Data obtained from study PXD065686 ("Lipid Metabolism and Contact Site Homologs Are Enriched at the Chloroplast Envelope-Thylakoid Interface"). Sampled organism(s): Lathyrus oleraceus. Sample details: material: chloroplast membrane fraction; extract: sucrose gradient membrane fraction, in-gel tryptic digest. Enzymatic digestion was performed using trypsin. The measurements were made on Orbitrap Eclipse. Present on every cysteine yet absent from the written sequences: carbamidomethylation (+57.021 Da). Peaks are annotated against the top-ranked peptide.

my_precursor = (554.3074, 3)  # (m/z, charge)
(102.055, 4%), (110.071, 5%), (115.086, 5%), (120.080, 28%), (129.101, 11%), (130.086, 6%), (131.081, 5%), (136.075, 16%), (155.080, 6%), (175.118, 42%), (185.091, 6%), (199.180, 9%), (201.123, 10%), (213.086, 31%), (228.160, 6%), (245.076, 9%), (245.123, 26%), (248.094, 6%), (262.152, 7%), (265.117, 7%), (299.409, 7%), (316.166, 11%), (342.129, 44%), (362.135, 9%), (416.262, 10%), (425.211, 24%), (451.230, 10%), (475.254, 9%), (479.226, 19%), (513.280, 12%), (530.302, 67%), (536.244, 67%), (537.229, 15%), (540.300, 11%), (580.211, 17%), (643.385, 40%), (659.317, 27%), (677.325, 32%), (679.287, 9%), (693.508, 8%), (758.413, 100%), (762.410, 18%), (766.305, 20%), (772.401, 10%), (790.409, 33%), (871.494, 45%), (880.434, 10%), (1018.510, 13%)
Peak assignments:
y1+ +R: 175.118
y3+ +QI: 416.262
y4+ +N: 530.302
y5+ +I: 643.385
y6+ +D: 758.413
y7+ +L: 871.494
b4+: 479.226
b6+ +PT: 677.325
b7+ +I: 790.409
b9+ +LD: 1018.510
y4-NH3+: 513.280
b6-H2O+: 659.317
b7-H2O+: 772.401
a4+: 451.230
a7+: 762.410
internal-PAF: 316.166
internal-PTILD: 540.300
Imm-F: 120.080
Imm-Y: 136.075
Peptide matches:
1. YPAFPTILDINQIR (near certain, 99%)
Molecular formula: C78H121N19O21
Calculated mass: 1659.8984 Da
Error: +1.2 ppm
Bond coverage: 8 of 13
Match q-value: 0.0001
Source protein: 3-hydroxyacyl-[acyl-carrier-protein] dehydratase (KIW84_072486, A0A9D4VLV9)
Neutral mass: 1659.900 Da
Order not shown by the fragments: Y1-F4, P5-T6, Q12-I13